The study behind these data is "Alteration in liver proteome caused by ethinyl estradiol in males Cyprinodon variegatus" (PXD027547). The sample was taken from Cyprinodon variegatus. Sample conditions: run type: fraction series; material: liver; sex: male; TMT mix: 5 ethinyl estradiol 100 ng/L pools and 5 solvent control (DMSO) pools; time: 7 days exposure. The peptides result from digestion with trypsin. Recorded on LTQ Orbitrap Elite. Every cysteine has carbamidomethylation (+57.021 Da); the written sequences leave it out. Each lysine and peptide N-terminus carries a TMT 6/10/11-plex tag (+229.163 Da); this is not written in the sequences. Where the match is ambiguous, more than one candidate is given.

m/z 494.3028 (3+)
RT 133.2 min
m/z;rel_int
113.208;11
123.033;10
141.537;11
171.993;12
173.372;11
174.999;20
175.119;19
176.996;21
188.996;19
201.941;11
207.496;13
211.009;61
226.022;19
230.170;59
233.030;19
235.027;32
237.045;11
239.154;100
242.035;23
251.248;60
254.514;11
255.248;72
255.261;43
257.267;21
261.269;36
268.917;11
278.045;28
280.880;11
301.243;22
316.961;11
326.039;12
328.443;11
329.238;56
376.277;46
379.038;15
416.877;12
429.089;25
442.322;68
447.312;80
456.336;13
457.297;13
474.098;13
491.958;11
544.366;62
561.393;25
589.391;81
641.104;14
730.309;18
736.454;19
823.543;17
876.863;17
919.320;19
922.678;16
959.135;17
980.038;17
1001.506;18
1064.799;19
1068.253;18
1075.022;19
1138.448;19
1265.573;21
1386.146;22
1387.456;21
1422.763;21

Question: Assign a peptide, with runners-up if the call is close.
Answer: VLFFNSPAK
Assignment confidence: confident

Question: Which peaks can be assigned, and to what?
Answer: 376.277: y1, 447.312: y2, 544.366: y3, 329.238: b1, 442.322: b2, 589.391: b3, 736.454: b4, 301.243: a1, 561.393: a3, 230.170: intact tag

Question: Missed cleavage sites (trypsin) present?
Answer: Count: 0.

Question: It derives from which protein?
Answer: 26S proteasome non-ATPase regulatory subunit 8 (A0A3Q2C9F3), residues 205 to 213.

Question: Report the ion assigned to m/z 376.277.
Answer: The peak at m/z 376.277 is the ion y1, which here means the last residue (K), charge 1+.

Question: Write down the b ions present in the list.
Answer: b1, b2, b3 and b4.